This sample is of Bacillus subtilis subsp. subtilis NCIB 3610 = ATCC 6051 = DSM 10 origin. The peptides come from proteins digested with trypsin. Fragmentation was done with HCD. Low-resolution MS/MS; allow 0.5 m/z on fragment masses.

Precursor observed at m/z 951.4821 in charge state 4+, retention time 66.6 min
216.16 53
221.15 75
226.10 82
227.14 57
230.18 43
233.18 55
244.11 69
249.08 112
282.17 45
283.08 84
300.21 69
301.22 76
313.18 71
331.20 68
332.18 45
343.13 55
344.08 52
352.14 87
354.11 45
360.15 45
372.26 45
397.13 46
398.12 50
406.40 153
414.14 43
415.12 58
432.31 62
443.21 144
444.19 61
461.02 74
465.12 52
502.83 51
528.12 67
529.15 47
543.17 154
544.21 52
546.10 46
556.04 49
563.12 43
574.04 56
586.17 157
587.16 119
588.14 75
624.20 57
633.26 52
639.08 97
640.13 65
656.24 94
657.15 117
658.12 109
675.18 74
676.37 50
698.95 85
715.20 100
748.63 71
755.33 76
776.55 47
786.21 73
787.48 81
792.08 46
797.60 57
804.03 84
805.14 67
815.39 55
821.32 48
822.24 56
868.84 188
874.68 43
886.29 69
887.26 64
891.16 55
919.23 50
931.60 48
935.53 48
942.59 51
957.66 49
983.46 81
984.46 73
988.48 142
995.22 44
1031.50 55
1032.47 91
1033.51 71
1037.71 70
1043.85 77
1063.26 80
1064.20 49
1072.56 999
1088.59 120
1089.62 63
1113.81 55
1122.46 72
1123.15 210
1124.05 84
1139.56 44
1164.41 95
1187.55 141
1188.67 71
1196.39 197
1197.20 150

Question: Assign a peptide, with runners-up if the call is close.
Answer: ENGC[Carbamidomethyl]LTFLDNTFM[Oxidation]TPALQRPLDLGVDIVLHSATK - high

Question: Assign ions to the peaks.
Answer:
406.40: y4
543.17: y5
656.24: y6
755.33: y7
983.46: y9
1139.56: y11
1072.56: y20²⁺
715.20: y20³⁺
1196.39: y22²⁺
244.11: b2
461.02: b4
574.04: b5
675.18: b6
822.24: b7
1164.41: b10
1063.26: y20-H2O²⁺
226.10: b2-H2O
283.08: b3-H2O
657.15: b6-H2O
1032.47: b9-H2O
988.48: y18²⁺ or y27-H2O³⁺
544.21: y5+i
1033.51: b9-H2O+i

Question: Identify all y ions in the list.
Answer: y4, y5, y6, y7, y9, y11, y20 and y22.

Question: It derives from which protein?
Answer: Cystathionine beta-lyase MetC (metC, O31632), residues 167 to 200.